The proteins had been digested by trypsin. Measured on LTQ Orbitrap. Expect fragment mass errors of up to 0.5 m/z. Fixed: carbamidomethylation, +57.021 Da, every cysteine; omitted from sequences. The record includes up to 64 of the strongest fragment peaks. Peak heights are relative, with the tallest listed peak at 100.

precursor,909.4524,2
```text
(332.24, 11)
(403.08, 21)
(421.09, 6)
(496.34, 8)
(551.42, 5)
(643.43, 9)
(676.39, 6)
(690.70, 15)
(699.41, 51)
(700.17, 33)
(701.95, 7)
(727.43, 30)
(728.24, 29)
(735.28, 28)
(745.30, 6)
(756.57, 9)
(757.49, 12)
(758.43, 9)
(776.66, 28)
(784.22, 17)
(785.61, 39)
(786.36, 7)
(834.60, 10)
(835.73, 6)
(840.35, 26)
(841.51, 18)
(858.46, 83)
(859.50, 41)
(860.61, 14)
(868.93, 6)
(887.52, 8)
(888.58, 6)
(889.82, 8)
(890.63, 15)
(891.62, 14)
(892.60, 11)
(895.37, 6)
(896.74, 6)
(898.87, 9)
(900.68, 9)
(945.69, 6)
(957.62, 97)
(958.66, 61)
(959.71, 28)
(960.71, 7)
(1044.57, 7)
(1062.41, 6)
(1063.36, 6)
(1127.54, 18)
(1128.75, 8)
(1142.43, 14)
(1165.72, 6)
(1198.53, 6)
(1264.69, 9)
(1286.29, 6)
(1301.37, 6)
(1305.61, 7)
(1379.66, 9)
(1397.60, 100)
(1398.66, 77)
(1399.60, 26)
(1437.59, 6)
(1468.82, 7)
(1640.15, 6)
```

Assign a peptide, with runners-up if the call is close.
TFTAPGTSADILFDFSK
P(correct): 0.99

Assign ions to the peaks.
496.34 [y(4)] | 643.43 [y(5)] | 756.57 [y(6)] | 1142.43 [y(10)] | 1397.60 [y(13)] | 699.41 [y(13)(2+)] | 1468.82 [y(14)] | 785.61 [y(15)(2+)] | 421.09 [b(4)] | 676.39 [b(7)] | 834.60 [b(9)] | 1062.41 [b(11)] | 1437.59 [b(14)] | 1379.66 [y(13)-H2O] | 776.66 [y(15)-H2O(2+)] | 332.24 [b(3)-H2O] | 403.08 [b(4)-H2O] | 745.30 [b(8)-H2O] | 1044.57 [b(11)-H2O] | 1305.61 [b(13)-NH3] | 735.28 [y(14)(2+) or a(8)] | 900.68 [precursor-H2O(2+)] | 835.73 [b(9) iso1] | 1398.66 [y(13) iso1]

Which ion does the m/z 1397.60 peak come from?
m/z 1397.60: y(13), the last 13 residues (PGTSADILFDFSK), charge 1+.

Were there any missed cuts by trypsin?
None.

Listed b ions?
b4, b7, b9, b11 and b14.